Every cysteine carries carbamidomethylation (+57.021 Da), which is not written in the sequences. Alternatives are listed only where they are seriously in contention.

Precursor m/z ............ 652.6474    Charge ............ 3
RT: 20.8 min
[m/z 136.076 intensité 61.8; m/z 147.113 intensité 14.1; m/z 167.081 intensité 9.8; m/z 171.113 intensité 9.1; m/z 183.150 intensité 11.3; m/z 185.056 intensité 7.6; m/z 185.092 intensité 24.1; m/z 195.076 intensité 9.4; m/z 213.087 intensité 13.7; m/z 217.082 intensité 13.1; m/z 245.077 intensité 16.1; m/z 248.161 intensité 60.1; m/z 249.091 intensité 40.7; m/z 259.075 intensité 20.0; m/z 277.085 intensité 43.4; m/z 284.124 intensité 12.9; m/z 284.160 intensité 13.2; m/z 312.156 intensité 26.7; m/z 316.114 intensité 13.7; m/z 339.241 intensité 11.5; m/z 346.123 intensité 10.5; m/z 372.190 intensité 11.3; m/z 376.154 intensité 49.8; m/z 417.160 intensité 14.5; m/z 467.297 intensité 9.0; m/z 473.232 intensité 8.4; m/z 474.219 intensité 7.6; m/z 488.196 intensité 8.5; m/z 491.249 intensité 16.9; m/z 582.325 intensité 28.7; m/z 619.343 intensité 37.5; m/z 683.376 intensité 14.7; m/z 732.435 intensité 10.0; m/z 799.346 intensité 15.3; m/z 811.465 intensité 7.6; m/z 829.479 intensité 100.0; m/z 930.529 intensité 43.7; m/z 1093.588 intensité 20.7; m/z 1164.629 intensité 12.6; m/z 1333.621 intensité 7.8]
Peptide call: M[Oxidation]EVATDESFTPIKQDTK
Conf.: 99%
PTMs: oxidation on M1; Molecular formula: C83H134N20O32S; Bonds covered: 9 of 16; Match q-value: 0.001; Order not fixed by the main ion series: M1-E2, A4-E7, S8-F9, P11-I12, Q14-D15
Fragment ions:
mz,ion
147.113,y1
171.113,int. VA
213.087,b2-CH4SO
217.082,int. TD
245.077,int. DE
248.161,y2
249.091,a2
259.075,b2-H2O
277.085,b2
312.156,b3-CH4SO
339.241,int. PIK
346.123,int. TDE
372.190,int. KQD
376.154,b3
417.160,int. ATDE
467.297,int. PIKQ
473.232,y4-H2O
474.219,y4-NH3
491.249,y4
582.325,int. PIKQD
619.343,y5
683.376,int. PIKQDT
811.465,y7-H2O
829.479,y7
930.529,y8
1164.629,y10

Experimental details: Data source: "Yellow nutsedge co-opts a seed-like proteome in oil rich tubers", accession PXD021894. Conditions of this sample: organism: Cyperus esculentus var. sativus. The proteins had been digested by trypsin. Measured on Q Exactive HF (HCD).